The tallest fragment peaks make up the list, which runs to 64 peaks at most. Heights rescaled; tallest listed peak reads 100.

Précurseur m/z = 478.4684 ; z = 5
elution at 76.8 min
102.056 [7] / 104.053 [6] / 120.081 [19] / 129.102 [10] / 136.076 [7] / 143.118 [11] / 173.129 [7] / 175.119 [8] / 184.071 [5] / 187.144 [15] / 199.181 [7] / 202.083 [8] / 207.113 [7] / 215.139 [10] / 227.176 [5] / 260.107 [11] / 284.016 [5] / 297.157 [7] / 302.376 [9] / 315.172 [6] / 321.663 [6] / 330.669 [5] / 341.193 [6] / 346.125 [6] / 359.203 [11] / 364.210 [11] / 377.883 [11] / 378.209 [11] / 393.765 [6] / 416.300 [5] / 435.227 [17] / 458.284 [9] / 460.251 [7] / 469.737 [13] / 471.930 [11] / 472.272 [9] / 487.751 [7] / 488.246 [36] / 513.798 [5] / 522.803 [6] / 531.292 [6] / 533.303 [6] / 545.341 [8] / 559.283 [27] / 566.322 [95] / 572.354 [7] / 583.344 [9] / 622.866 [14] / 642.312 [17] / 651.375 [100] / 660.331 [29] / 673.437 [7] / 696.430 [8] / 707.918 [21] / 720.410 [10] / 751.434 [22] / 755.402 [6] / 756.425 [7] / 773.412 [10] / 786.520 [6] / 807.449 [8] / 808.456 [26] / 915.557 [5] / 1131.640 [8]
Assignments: [(102.056, "immonium E"), (175.119, "y_1"), (184.071, "internal NS-H2O"), (187.144, "internal TL-CO"), (202.083, "internal NS"), (215.139, "internal TL"), (321.663, "b_6-H2O^2"), (330.669, "b_6^2"), (341.193, "b_3-H2O"), (346.125, "internal SEE"), (359.203, "b_3"), (377.883, "y_9^3"), (378.209, "b_7-H2O^2"), (393.765, "y_6^2"), (416.300, "y_3"), (435.227, "b_8-H2O^2"), (458.284, "y_7^2"), (460.251, "a_4"), (487.751, "b_9^2"), (488.246, "b_4"), (513.798, "y_8-H2O^2"), (522.803, "y_8^2"), (531.292, "a_5"), (545.341, "y_4"), (559.283, "b_5"), (566.322, "y_9^2"), (622.866, "y_10^2"), (651.375, "y_11^2"), (660.331, "b_6"), (673.437, "y_5"), (707.918, "y_12^2"), (751.434, "y_13^2"), (755.402, "b_7-H2O"), (773.412, "b_7"), (786.520, "y_6"), (808.456, "y_14^2"), (915.557, "y_7"), (1131.640, "y_9")]
Best match: RTTEATLNSLGISEELKEKLR - firm
Modifications: none
Molecular formula: C101H178N30O36
Calculated mass: 2387.3020 Da
Precursor mass error: +1.5 ppm
Intensity explained: 72%
Protein: Tyrosine-protein kinase receptor UFO (AXL, P30530)
Organism: Homo sapiens
Order not fixed by the main ion series: R1-T3, K19-L20

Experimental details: In terms of species, the sample is from Homo sapiens. The sample: material: cultured breast cancer cells. The proteins had been digested by trypsin. The fragmentation method was HCD.